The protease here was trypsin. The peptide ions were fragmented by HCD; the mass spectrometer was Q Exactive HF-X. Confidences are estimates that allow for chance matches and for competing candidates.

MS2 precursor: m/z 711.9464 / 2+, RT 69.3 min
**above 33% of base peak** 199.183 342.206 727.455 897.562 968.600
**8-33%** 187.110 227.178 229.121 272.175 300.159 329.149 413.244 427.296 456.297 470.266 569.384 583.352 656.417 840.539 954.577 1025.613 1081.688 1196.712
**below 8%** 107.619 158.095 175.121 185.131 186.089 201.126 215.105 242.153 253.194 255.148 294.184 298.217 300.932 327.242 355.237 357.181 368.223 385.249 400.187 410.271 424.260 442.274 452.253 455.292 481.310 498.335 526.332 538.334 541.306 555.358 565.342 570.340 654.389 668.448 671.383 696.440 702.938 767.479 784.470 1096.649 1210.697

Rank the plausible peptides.
  LLDLAGLASILAPR, 0.99

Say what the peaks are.
y1 (175.121), y2 (272.175), y4 (456.297), y5 (569.384), y6 (656.417), y7 (727.455), y8 (840.539), y9 (897.562), y10 (968.600), y11 (1081.688), y12 (1196.712), b2 (227.178), b3 (342.206), b4 (455.292), b5 (526.332), b6 (583.352), b7 (696.440), b8 (767.479), y1-NH3 (158.095), y2-NH3 (255.148), b6-H2O (565.342), a2 (199.183), a4 (427.296), a5 (498.335), a6 (555.358), prec-H2O 2+ (702.938), internal LA (185.131), internal SI (201.126), internal LD (229.121), internal LAG (242.153), internal ILA (298.217), internal DLA (300.159), internal LAGL (355.237), internal DLAG (357.181), internal LASI (385.249), internal LDLA (413.244)
Likely also present: DVNAAGILTYLFK, 2+, precursor 712.90. Ions: b2 (215.105), y2 (294.184), b3 (329.149), b4 (400.187), y4 (570.340), y5 (671.383), y6 (784.470), y8 (954.577), y9 (1025.613), y10 (1096.649), y11 (1210.697)